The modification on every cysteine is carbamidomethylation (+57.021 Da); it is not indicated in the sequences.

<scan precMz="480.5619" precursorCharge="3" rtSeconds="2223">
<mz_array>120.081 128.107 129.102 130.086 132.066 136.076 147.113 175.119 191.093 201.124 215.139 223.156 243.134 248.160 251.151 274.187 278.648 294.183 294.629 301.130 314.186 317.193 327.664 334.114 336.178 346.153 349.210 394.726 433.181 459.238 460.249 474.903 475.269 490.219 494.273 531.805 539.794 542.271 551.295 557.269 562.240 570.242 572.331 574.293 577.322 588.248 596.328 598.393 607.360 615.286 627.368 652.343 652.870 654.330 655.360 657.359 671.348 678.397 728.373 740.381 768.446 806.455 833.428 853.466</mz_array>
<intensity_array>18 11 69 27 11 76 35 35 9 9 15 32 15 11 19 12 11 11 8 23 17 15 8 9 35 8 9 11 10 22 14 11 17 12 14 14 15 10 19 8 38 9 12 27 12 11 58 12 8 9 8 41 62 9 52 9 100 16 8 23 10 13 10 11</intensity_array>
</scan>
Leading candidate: YHFNPETAYAAR (99%)
Formula: C66H90N18O19
Calculated monoisotopic mass: 1438.6630 Da
Mass error: +0.6 ppm
Species: Dicentrarchus labrax
Neutral mass: 1438.664 Da
Peak assignments: 175.119 is y_1; 317.193 is y_3; 551.295 is y_5; 652.343 is y_6; 301.130 is b_2; 562.240 is b_4; 120.081 is immonium F; 136.076 is immonium Y
Likely co-fragmented peptide: CGKIPVIPNGEVR (3+, m/z 480.27): 274.187 is y_2; 346.153 is b_3; 459.238 is b_4; 460.249 is y_4; 574.293 is y_5; 655.360 is b_6; 671.348 is y_6; 768.446 is b_7

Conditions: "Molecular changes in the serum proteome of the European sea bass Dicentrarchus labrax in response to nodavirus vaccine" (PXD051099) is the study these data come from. Sample from Dicentrarchus labrax. Recorded for this sample: material: blood serum. The protease used was trypsin. The instrument used was Orbitrap Exploris 480.